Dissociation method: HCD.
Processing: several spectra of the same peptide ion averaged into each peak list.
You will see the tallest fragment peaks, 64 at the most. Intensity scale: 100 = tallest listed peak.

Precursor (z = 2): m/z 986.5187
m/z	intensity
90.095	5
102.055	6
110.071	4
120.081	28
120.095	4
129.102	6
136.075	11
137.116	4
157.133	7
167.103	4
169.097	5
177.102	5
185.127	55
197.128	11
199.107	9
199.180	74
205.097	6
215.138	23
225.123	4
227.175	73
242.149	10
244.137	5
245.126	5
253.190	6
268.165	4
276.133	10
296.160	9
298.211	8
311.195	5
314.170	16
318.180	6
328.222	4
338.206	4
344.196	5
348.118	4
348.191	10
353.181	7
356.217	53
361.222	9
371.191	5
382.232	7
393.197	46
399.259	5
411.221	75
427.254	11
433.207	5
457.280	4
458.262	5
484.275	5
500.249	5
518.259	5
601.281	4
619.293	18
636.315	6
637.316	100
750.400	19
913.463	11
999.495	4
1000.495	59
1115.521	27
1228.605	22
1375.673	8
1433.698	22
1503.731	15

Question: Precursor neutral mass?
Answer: 1971.023 Da, obtained as 2 × (m/z − 1.00728).

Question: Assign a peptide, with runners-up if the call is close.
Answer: ILELAGFLDSYIPEPER(+10.01)
Match confidence: confident
Other candidates: n/a

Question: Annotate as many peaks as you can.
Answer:
- y1, 185.127
- y2, 314.170
- y3, 411.221
- y5, 637.316
- y6, 750.400
- y7, 913.463
- y8, 1000.495
- y9, 1115.521
- y10, 1228.605
- y11, 1375.673
- y13, 1503.731
- b2, 227.175
- b3, 356.217
- y2-H2O, 296.160
- b3-H2O, 338.206
- a2, 199.180
- a3, 328.222
- int GF-CO, 177.102
- int GF, 205.097
- int LAG, 242.149
- int AGF, 276.133
- int GFL, 318.180
- int ELAG, 371.191
- int LELA, 427.254
- int GFLD, 433.207
- E immonium, 102.055
- F immonium, 120.081
- Y immonium, 136.075

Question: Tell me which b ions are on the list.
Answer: b2 and b3.

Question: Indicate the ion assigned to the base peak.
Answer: The peak at m/z 637.316 comes from y5, that is, the last 5 residues (PEPER), charge 1+.

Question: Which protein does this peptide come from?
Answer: Elongation factor Tu 2 (tufB, P0CE48), residues 189 to 205; number of other genes with the same peptide: 1.